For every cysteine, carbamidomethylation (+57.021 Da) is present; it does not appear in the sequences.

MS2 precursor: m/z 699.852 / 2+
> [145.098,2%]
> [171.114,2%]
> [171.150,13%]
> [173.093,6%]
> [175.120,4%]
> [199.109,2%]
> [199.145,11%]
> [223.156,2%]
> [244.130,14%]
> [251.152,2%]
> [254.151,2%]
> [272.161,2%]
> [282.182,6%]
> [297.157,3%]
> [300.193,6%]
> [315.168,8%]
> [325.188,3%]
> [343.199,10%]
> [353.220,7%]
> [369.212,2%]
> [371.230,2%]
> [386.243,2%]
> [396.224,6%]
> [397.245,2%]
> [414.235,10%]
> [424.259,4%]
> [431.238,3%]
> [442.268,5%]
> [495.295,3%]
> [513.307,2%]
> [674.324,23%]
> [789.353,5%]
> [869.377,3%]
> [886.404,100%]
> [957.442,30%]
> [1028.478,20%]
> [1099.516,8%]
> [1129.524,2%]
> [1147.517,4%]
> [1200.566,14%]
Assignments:
m/z 175.120: y1 +R
m/z 431.238: y4 +NAA
m/z 674.324: y7 +GGE
m/z 789.353: y8 +D
m/z 886.404: y9 +P
m/z 957.442: y10 +A
m/z 1028.478: y11 +A
m/z 1099.516: y12 +A
m/z 1200.566: y13 +T
m/z 199.145: b2 +VV
m/z 300.193: b3 +T
m/z 371.230: b4 +A
m/z 442.268: b5 +A
m/z 513.307: b6 +A
m/z 869.377: y9-NH3
m/z 282.182: b3-H2O
m/z 353.220: b4-H2O
m/z 424.259: b5-H2O
m/z 495.295: b6-H2O
m/z 171.150: a2
m/z 145.098: internal-TA-CO
m/z 173.093: internal-TA
m/z 244.130: internal-TAA
m/z 254.151: internal-VTA-H2O
m/z 272.161: internal-VTA
m/z 315.168: internal-TAAA
m/z 343.199: internal-VTAA
Top hit: VVTAAAPDGGENAAR
Reliability: 99%
Also possible: none
Mods: none | Calculated mass: 1397.6899 Da | Matched intensity: 88% | Bond coverage: 9 of 14 | Protein: Miniconductance mechanosensitive channel MscM (mscM, A0ABY3Z8B5) | Species: Streptomyces rimosus | Observed mass: 1397.689 Da | Residues whose order the peaks leave open: G9-E11, N12-A14

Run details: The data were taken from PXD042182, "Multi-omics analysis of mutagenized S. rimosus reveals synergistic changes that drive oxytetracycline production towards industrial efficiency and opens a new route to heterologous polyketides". Taxon: Streptomyces rimosus subsp. rimosus. Sample conditions: material: cells. Digestion of the proteins employed trypsin. Instrument used: Q Exactive HF. Fragment peaks have been charge-reduced to 1+ wherever their charge could be determined.